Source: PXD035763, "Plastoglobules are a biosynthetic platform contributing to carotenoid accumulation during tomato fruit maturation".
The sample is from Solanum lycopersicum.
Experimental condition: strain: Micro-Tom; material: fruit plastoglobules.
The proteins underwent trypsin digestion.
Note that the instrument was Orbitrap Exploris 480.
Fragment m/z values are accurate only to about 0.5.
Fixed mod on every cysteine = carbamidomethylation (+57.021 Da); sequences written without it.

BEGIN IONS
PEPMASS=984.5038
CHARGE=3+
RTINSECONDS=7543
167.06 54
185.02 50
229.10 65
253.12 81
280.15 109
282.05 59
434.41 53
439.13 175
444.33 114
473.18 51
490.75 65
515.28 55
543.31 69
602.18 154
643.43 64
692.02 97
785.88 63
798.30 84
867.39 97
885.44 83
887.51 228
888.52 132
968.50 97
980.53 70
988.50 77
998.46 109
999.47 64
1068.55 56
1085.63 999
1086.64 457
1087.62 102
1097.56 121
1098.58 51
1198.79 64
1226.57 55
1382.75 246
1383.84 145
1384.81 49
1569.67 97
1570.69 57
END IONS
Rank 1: DHWYPVSLVEDLDPSLPTPFQLLNR [almost certain]
Molecular formula: C137H203N33O40; Intensity explained: 83%; Observed mass: 2950.490 Da; Order not fixed by the main ion series: D1-H2, P5-V6, D11-D13, P14-S15, P19-Q21, L22-R25
Fragment annotation: {"253.12": "b2", "439.13": "b3", "444.33": "y7++", "515.28": "y4", "543.31": "y9++", "602.18": "b4", "692.02": "y12++", "798.30": "b6", "867.39": "b7-H2O", "885.44": "b7", "887.51": "y7", "888.52": "y7 isotope", "968.50": "y17-H2O++", "980.53": "b8-H2O", "988.50": "y8", "998.46": "b8", "999.47": "b8 isotope", "1085.63": "y9", "1086.64": "y9 isotope", "1097.56": "b9", "1098.58": "b9 isotope", "1198.79": "y10", "1226.57": "b10", "1382.75": "y12", "1383.84": "y12 isotope", "1569.67": "b13", "1570.69": "b13 isotope"}